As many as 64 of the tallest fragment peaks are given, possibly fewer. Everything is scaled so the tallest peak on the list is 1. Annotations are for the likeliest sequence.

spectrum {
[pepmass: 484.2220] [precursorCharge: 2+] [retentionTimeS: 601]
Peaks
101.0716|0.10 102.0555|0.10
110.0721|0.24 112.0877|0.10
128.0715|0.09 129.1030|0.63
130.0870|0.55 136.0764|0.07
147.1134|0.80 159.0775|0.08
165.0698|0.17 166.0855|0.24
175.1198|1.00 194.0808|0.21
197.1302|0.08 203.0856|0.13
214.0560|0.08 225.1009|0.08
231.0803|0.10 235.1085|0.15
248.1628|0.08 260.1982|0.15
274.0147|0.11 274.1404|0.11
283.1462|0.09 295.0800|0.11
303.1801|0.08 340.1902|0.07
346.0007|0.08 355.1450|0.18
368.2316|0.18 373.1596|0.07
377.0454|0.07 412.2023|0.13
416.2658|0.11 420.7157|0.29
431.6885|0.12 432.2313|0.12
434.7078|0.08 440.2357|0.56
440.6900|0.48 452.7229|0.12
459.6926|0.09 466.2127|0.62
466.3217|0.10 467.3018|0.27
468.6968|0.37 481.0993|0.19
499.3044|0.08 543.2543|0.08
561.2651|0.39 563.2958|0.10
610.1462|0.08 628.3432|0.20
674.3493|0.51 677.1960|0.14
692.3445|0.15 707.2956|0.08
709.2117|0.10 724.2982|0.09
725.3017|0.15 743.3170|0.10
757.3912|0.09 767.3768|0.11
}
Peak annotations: y1 = 175.1198, y2 = 303.1801, y3 = 416.2658, y4 = 563.2958, y5 = 692.3445, y4-64 = 499.3044, y5-64 = 628.3432, immonium Q = 101.0716, immonium E = 102.0555, immonium R-17 = 112.0877
Likeliest peptide: M(ox)QEM(ox)LQR (confidence 90%)
PTMs: oxidation on M1 and oxidation on M4
Formula: C37H66N12O14S2
Mass error: +3.3 ppm
Bonds covered: 5 of 6
Source protein: Septin-5 (SEPTIN5, Q99719)
Protein positions: 355-361
Precursor neutral mass: 966.429 Da

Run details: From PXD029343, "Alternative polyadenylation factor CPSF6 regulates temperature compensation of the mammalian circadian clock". Taxonomy: Homo sapiens. Conditions of this sample: strain: U-2 OS; material: cells. Cleaved with trypsin. Instrument and fragmentation method: Q Exactive HF, HCD.